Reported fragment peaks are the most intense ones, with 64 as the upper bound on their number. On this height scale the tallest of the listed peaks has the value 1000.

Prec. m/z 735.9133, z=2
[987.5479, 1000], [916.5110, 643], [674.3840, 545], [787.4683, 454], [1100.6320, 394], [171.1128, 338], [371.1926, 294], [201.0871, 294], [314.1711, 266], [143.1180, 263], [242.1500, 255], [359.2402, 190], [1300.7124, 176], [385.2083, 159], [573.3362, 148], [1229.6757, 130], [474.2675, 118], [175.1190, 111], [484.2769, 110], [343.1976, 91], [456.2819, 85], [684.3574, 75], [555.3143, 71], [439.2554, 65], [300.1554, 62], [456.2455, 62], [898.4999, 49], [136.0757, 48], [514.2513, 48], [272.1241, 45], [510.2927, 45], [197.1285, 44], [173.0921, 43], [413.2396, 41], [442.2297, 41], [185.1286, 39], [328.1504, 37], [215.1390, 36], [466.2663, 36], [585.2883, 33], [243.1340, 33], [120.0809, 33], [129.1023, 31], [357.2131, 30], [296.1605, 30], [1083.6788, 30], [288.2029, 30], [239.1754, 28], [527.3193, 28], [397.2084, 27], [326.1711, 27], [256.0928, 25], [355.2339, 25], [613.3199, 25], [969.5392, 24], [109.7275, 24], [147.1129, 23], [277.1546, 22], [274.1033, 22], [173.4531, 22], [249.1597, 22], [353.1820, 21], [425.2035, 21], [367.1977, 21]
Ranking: {"AVAELAEITVDAIR": "99%"}
Modifications: none
Elemental formula: C64H111N17O22
Monoisotopic mass: 1469.8090 Da
Intensity explained: 88%
Bonds covered: 12 of 13
Order taken from the database: A1-V2
Labelled peaks:
m/z 143.12: a2
m/z 171.11: b2
m/z 173.09: internal AE-28
m/z 175.12: y1
m/z 185.13: internal LA
m/z 197.13: internal IT-18
m/z 201.09: internal AE
m/z 215.14: internal IT
m/z 242.15: b3
m/z 243.13: internal EL
m/z 288.20: y2
m/z 296.16: internal AEL-18
m/z 300.16: internal VAE
m/z 314.17: internal AEL
m/z 343.20: a4
m/z 353.18: b4-18
m/z 359.24: y3
m/z 371.19: b4
m/z 385.21: internal AELA
m/z 413.24: internal VAEL
m/z 456.28: a5
m/z 466.27: b5-18
m/z 474.27: y4
m/z 484.28: b5
m/z 527.32: a6
m/z 555.31: b6
m/z 573.34: y5
m/z 674.38: y6
m/z 684.36: b7
m/z 787.47: y7
m/z 916.51: y8
m/z 969.54: y9-18
m/z 987.55: y9
m/z 1100.63: y10
m/z 1229.68: y11
m/z 1300.71: y12

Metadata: Organisms in this study: Sulfurospirillum multivorans and Sulfurospirillum cavolei NBRC 109482. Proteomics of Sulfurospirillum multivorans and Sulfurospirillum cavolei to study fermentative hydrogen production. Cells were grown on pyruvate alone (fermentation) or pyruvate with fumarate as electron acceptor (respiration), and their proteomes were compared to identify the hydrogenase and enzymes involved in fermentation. The sample: material: cells; extract: crude extract, short SDS gel cleanup. The proteins underwent trypsin digestion. MS/MS on Orbitrap Fusion, fragmentation by HCD.